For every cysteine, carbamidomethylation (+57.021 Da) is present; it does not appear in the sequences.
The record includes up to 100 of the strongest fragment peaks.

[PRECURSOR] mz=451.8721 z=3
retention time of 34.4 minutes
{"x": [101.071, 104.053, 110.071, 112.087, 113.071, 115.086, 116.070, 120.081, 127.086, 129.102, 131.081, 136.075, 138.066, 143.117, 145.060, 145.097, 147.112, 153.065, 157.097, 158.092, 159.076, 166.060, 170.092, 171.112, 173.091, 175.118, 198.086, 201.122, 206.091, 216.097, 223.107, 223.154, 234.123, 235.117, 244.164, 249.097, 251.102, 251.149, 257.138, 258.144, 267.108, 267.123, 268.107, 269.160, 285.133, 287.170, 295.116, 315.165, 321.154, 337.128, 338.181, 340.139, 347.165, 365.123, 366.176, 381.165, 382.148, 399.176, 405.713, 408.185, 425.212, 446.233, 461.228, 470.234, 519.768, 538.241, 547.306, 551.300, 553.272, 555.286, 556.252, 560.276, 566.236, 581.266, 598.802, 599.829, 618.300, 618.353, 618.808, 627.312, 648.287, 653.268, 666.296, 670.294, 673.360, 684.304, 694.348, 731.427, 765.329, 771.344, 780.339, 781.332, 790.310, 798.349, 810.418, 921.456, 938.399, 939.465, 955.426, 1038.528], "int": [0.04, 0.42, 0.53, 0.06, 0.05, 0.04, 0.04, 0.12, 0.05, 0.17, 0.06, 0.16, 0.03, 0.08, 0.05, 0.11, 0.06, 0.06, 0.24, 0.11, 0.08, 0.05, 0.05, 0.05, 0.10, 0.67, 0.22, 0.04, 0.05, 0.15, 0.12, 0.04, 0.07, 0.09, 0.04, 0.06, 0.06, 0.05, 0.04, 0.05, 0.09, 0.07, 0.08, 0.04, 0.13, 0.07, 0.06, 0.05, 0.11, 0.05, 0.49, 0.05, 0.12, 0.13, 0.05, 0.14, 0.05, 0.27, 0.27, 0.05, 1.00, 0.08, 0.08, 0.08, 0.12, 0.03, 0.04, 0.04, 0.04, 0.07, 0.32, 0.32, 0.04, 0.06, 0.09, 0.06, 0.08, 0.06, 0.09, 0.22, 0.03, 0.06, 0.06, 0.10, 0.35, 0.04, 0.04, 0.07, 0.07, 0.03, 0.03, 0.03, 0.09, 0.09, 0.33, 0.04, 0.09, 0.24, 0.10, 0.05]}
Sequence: NFHPSTNMSYR [0.99]
Cleavages seen: 7 of 10
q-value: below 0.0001
Species: Sparus aurata
Measured neutral mass: 1352.594 Da
Residues the ladder does not order: N1-H3, P4-S5
Peak assignments:
| m/z | ion |
|---|---|
| 104.053 | M immonium |
| 110.071 | H immonium |
| 112.087 | R-NH3 immonium |
| 120.081 | F immonium |
| 136.075 | Y immonium |
| 158.092 | y1-NH3 |
| 175.118 | y1 |
| 198.086 | internal TN-H2O |
| 216.097 | internal TN |
| 223.107 | internal SY-CO |
| 234.123 | a2 |
| 235.117 | internal HP |
| 251.102 | internal SY |
| 257.138 | internal FH-CO |
| 285.133 | internal FH |
| 321.154 | y2-NH3 |
| 338.181 | y2 |
| 381.165 | b3-H2O |
| 382.148 | b3-NH3 |
| 399.176 | b3 |
| 408.185 | y3-NH3 |
| 425.212 | y3 |
| 538.241 | y4-H2O |
| 556.252 | y4 |
| 566.236 | b5-NH3 |
| 653.268 | y5-NH3 |
| 666.296 | b6-H2O |
| 670.294 | y5 |
| 684.304 | b6 |
| 771.344 | y6 |
| 780.339 | b7-H2O |
| 798.349 | b7 |
| 938.399 | y8-NH3 |
| 955.426 | y8 |
Likely co-fragmented peptide: VGSAVEHLNVGDR [z=3] - b2 157.097, b4 315.165, y3 347.165, y4 446.233, y5 560.276, y6 673.360, y7 810.418, y8 939.465, y9 1038.528

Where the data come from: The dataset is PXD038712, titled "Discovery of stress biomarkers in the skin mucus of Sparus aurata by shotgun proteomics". Organism(s): Sparus aurata. Recorded for this sample: material: skin mucus; treatment: hypoxia. Protease for the digest: trypsin. The spectra were recorded on Q Exactive.